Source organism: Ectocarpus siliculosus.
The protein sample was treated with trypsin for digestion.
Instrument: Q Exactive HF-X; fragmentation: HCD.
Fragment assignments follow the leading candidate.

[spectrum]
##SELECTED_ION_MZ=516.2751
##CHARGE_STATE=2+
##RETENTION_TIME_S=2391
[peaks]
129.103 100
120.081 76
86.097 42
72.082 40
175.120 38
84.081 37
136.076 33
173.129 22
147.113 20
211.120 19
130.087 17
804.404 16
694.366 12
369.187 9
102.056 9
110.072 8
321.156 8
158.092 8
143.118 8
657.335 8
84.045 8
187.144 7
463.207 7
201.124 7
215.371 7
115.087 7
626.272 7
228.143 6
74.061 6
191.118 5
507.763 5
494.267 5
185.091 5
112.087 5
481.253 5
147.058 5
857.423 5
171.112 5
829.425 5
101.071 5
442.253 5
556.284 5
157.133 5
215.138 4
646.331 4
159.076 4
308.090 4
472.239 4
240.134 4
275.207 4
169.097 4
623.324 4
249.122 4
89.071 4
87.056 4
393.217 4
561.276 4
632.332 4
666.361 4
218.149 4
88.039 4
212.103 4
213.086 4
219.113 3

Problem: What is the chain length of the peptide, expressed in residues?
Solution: Residue count: 8.

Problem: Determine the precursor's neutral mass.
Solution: Using (m/z − 1.00728) × 2, the mass is 1030.536 Da.

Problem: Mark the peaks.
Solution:
- 74.061: immonium T
- 112.087: immonium R-NH3
- 120.081: immonium F
- 136.076: immonium Y
- 158.092: y1-NH3
- 175.120: y1
- 211.120: b2-NH3
- 228.143: b2
- 321.156: y2-NH3
- 472.239: y7-NH3^2
- 507.763: parent-NH3^2
- 556.284: y4
- 623.324: b5
- 657.335: y5
- 694.366: b6
- 804.404: y6
- 857.423: b7

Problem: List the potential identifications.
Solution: ARFTFAYR
ID confidence: 99%